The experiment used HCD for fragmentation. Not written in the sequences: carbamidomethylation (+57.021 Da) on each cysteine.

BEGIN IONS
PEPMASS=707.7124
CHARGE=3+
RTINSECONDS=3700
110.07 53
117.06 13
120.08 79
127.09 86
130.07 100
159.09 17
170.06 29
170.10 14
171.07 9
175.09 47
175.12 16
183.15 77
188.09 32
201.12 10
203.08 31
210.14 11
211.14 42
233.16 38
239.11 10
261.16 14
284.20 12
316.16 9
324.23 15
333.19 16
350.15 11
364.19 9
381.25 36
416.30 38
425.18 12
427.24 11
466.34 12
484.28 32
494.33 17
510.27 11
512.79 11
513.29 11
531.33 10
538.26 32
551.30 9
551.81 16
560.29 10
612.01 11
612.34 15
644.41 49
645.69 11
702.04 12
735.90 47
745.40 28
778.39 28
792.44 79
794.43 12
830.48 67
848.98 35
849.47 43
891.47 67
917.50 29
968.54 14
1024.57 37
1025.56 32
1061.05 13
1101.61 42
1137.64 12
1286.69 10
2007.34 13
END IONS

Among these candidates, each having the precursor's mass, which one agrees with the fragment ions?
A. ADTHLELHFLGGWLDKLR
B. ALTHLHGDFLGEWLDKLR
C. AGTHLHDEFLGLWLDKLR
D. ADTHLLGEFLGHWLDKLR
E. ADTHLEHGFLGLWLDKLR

Choose D, ADTHLLGEFLGHWLDKLR. b and y ions matched in the spectrum: 11 for A, 6 for B, 6 for C, 15 for D and 11 for E.

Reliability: confident
Assigned peaks: 175.12 is y1 | 416.30 is y3 | 531.33 is y4 | 644.41 is y5 | 830.48 is y6 | 484.28 is y7 2+ | 1024.57 is y8 | 512.79 is y8 2+ | 1137.64 is y9 | 735.90 is y12 2+ | 792.44 is y13 2+ | 848.98 is y14 2+ | 917.50 is y15 2+ | 612.01 is y15 3+ | 645.69 is y16 3+ | 425.18 is b4 | 538.26 is b5 | 510.27 is a5 | 702.04 is prec-NH3 3+ | 284.20 is internal LLG | 110.07 is Imm-H | 120.08 is Imm-F | 159.09 is Imm-W | 513.29 is y8 2+ isotope | 612.34 is y15 3+ isotope